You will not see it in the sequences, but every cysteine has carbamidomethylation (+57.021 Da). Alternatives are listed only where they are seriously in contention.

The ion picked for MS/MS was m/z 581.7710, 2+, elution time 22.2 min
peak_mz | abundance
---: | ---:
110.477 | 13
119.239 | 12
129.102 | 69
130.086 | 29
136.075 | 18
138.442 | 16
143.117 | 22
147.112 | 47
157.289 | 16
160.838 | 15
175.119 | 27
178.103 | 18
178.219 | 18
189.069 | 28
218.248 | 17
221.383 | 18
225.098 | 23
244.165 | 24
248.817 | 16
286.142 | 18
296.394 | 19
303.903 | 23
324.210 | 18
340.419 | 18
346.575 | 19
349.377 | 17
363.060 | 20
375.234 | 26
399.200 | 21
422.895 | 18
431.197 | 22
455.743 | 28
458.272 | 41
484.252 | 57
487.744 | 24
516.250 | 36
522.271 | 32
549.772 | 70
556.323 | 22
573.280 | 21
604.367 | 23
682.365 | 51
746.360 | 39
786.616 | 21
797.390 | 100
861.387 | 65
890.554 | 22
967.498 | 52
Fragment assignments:
175.12,y1
375.23,y3
522.27,y4
746.36,y6
861.39,y7
431.20,y7(2+)
487.74,y8(2+)
516.25,y9(2+)
189.07,b2
458.27,y4-CH4SO
682.37,y6-CH4SO
797.39,y7-CH4SO
399.20,y7-CH4SO(2+)
455.74,y8-CH4SO(2+)
967.50,y9-CH4SO
484.25,y9-CH4SO(2+)
549.77,p-CH4SO(2+)
286.14,internal GID
Assignment: MGIDSHM(ox)ISR - 0.99
Molecular formula: C46H79N15O16S2
Calculated mass: 1161.5271 Da
Precursor error: +0.3 ppm
Protein: PfkB domain protein (Fjoh_4043, A5FCM4)
Residues: 41-50
Order taken from the database: S5-H6, I8-S9

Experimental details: This one is from Flavobacterium johnsoniae UW101. Conditions of this sample: strain: UW101; extract: SDS-PAGE gel bands, trypsin digest. The protein sample was treated with trypsin for digestion. Data acquired on Orbitrap Fusion Lumos.